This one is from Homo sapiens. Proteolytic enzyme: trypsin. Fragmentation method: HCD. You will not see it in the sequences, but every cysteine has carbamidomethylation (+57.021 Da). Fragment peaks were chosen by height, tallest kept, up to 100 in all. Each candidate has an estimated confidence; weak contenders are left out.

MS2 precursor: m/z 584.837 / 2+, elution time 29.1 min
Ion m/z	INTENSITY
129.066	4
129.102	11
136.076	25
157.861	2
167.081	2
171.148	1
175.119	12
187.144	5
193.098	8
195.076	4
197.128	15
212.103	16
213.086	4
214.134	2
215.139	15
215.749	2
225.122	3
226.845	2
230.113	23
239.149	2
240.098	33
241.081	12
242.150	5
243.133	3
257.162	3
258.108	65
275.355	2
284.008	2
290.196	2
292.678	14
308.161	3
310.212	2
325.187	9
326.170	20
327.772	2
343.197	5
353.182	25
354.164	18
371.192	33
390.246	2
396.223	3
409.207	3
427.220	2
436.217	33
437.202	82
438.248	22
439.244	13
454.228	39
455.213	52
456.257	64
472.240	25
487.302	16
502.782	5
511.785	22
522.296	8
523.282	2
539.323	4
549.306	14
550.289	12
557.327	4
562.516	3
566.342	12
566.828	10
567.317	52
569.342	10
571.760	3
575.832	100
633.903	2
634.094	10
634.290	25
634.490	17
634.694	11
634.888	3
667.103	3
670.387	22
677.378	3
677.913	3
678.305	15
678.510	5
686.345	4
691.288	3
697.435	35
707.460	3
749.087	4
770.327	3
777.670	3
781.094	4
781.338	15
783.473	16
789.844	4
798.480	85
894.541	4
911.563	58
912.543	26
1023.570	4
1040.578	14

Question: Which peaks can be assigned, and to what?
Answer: 390.246: y3 +SRK | 487.302: y4 +P | 292.678: y5++ +P | 697.435: y6 +L | 798.480: y7 +T | 911.563: y8 +I | 258.108: b2 +QE | 371.192: b3 +I | 472.240: b4 +T | 511.785: b9++ | 129.102: y1-H2O | 566.342: y5-H2O | 894.541: y8-NH3 | 240.098: b2-H2O | 241.081: b2-NH3 | 353.182: b3-H2O | 354.164: b3-NH3 | 454.228: b4-H2O | 455.213: b4-NH3 | 567.317: b5-H2O | 502.782: b9-H2O++ | 230.113: a2 | 343.197: a3 | 575.832: precursor-H2O++ | 187.144: internal IT-CO | 197.128: internal IT-H2O | 215.139: internal IT | 225.122: internal EI-H2O | 243.133: internal EI | 438.248: internal PPSR

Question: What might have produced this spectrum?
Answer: QEITLPPSRK
How sure: 0.99

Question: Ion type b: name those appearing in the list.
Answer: b2, b3, b4 and b9.

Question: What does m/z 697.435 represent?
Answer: Identity of m/z 697.435: y6 - the last 6 residues (LPPSRK), charge 1+.

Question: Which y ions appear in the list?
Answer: y3, y4, y5, y6, y7 and y8.